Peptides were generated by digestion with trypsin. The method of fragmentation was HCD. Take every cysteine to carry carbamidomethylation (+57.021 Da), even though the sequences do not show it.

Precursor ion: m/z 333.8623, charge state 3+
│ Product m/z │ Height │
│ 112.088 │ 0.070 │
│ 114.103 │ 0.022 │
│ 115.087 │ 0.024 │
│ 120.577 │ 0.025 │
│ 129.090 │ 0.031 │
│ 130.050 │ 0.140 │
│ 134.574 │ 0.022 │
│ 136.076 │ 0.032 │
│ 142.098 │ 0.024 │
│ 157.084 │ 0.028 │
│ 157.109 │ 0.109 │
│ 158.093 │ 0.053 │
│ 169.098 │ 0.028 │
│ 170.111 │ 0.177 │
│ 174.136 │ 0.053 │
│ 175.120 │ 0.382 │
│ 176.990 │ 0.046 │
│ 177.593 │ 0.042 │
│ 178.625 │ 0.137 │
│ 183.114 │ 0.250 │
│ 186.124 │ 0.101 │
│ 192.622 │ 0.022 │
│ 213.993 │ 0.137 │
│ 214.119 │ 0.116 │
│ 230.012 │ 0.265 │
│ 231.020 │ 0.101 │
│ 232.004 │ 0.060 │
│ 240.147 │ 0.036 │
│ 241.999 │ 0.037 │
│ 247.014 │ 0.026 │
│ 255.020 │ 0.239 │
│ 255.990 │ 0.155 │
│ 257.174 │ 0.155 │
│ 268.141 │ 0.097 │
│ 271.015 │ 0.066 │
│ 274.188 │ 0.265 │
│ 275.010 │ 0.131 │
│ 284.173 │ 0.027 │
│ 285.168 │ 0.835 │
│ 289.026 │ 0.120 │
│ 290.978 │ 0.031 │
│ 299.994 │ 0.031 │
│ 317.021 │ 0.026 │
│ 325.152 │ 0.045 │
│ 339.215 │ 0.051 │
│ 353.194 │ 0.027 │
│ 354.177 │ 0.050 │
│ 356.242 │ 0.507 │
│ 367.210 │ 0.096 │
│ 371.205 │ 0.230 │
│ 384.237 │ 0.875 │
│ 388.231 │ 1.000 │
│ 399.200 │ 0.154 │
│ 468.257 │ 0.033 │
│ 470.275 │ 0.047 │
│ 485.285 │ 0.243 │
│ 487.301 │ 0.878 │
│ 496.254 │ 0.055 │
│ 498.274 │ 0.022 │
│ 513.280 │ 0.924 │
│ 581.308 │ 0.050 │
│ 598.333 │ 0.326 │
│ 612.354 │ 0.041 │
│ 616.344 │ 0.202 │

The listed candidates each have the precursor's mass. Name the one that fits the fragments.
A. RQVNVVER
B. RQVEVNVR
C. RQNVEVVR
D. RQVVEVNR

Option: B; peptide: RQVEVNVR. Ion matches (b and y): 6 for A, 10 for B, 4 for C and 7 for D.

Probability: 0.99
Fragment matches:
y3: 388.231
b4: 513.280
y4: 487.301
b3: 384.237
b2: 285.168
a3: 356.242
y1: 175.120
y5-H2O: 598.333
y2: 274.188
a4: 485.285
y3-NH3: 371.205
y5: 616.344
a2: 257.174
VN internal: 214.119
y1-H2O: 157.109
VN-CO internal: 186.124
b2-NH3: 268.141
b3-NH3: 367.210
Imm-R-NH3: 112.088
b4-NH3: 496.254
y1-NH3: 158.093
y4-NH3: 470.275
b5: 612.354
b3++: 192.622
b2-NH3++: 134.574